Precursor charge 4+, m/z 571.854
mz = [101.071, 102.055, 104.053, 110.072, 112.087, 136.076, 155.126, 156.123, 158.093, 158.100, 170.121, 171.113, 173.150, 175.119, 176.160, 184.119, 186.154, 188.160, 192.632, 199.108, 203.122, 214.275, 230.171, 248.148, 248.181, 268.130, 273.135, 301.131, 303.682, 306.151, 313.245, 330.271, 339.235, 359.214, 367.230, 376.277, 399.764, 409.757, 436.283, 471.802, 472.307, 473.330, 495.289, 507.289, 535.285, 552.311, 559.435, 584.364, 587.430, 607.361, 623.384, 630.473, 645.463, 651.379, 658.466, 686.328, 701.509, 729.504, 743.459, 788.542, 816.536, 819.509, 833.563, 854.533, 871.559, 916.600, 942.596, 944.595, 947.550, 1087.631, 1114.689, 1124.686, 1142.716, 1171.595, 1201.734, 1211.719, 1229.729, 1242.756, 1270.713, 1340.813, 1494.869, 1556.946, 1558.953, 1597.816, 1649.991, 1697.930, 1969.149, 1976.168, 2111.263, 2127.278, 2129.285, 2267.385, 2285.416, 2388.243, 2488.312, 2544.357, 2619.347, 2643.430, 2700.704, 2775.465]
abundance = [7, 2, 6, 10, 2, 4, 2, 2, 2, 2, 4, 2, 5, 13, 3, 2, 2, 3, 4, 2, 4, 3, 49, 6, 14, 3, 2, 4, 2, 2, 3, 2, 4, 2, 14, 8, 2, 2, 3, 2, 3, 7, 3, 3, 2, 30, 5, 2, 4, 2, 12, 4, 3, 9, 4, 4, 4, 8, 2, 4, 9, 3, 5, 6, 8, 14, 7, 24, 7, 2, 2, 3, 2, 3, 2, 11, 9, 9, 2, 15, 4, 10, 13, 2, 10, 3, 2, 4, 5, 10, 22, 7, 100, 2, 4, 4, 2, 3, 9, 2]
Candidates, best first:
* [TMT6plex]-K[TMT6plex]AASQPTSLAPEK[TMT6plex]LR 0.99
Mods: a TMT 6/10/11-plex tag on the N-terminus, a TMT 6/10/11-plex tag on K1 and a TMT 6/10/11-plex tag on K13 | Theoretical neutral mass: 2283.3883 Da | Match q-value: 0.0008 | From protein: Membrane-bound acylglycerophosphatidylinositol O-acyltransferase MBOAT7 (MBOAT7, Q96N66) | Position in protein: 456-470 | Organism: Homo sapiens | Measured neutral mass: 2283.387 Da | Order not shown by the fragments: P6-S8, P11-E12, K13-L14
Matched peaks:
230.171 → whole tag
944.595 → b5+
1340.813 → y10+
916.600 → a5+
175.119 → y1+
1211.719 → b8-H2O+
816.536 → b4+
1229.729 → b8+
871.559 → y5+
729.504 → b3+
101.071 → imm Q
942.596 → y6+
854.533 → y5-NH3+
559.435 → a1+
630.473 → a2+
658.466 → b2+
701.509 → a3+
788.542 → a4+
587.430 → b1+
1124.686 → b7-H2O+
645.463 → y3+
436.283 → y5++
584.364 → internal-PEK[TMT6plex]
1201.734 → a8+
399.764 → b4-H2O++
112.087 → imm R-NH3
102.055 → imm E
158.093 → y1-NH3+
471.802 → y6++

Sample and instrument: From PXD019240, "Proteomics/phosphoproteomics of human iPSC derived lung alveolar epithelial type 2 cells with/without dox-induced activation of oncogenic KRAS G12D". Material from Homo sapiens was analysed. Experimental condition: strain: iPSC line with NKX2-1 GFP and SFTPC tdTomato reporters; material: iPSC-derived alveolar epithelial type 2 cells; genotype: doxycycline-inducible KRAS G12D in AAVS1; extract: whole proteome; tmt mix: doxycycline vs vehicle. The proteins had been digested by trypsin. MS instrument: Q Exactive HF-X. Where isotope peaks gave a fragment's charge, it was converted to its singly charged m/z.